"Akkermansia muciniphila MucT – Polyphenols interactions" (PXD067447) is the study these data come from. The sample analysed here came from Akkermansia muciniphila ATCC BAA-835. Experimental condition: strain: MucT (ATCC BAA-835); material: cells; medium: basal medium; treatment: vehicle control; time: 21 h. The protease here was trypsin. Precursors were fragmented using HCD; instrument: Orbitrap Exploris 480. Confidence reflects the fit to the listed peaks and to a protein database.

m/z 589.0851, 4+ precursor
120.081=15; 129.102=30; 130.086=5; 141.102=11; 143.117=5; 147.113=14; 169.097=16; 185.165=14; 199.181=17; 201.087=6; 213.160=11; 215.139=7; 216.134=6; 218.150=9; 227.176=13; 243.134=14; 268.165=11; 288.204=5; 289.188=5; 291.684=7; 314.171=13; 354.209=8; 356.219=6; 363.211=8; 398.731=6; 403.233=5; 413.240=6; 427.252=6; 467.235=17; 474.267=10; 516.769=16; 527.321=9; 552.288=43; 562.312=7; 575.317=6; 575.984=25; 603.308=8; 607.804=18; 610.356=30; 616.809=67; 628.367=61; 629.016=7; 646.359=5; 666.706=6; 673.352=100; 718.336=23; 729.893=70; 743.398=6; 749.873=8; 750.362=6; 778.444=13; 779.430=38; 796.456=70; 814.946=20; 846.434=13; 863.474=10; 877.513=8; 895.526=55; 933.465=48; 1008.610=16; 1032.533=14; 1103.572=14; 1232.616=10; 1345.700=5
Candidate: KLVEGTPAVILEAVSKDEANAAK (confidence 90%)
Modified residues: none; Formula: C103H177N27O35; Calculated mass: 2352.2900 Da; Share of listed intensity explained: 93%; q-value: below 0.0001; Protein: Large ribosomal subunit protein bL12 (rplL, B2UQY3); Position in protein: 89-111; Organism: Akkermansia muciniphila; Precursor neutral mass: 2352.311 Da; Stretches of unproven order: K1-G5
Fragment matches: [(147.11, "y1"), (218.15, "y2"), (289.19, "y3"), (403.23, "y4"), (474.27, "y5"), (603.31, "y6"), (718.34, "y7"), (846.43, "y8"), (933.47, "y9"), (467.24, "y9 2+"), (1032.53, "y10"), (516.77, "y10 2+"), (1103.57, "y11"), (552.29, "y11 2+"), (1232.62, "y12"), (616.81, "y12 2+"), (1345.70, "y13"), (673.35, "y13 2+"), (729.89, "y14 2+"), (779.43, "y15 2+"), (814.95, "y16 2+"), (863.47, "y17 2+"), (575.98, "y17 3+"), (527.32, "b5"), (628.37, "b6"), (363.21, "b7 2+"), (796.46, "b8"), (398.73, "b8 2+"), (895.53, "b9"), (1008.61, "b10"), (129.10, "y1-H2O"), (130.09, "y1-NH3"), (607.80, "y12-H2O 2+"), (610.36, "b6-H2O"), (354.21, "b7-H2O 2+"), (778.44, "b8-H2O"), (877.51, "b9-H2O"), (141.10, "PA-CO internal"), (169.10, "PA internal"), (185.17, "LV-CO internal"), (199.18, "IL-CO internal"), (201.09, "EA internal"), (213.16, "LV internal"), (215.14, "LE-CO internal"), (216.13, "SK internal"), (227.18, "IL internal"), (243.13, "LE internal"), (268.17, "PAV internal"), (314.17, "LEA internal"), (356.22, "ILE internal"), (413.24, "LEAV internal"), (427.25, "ILEA internal")]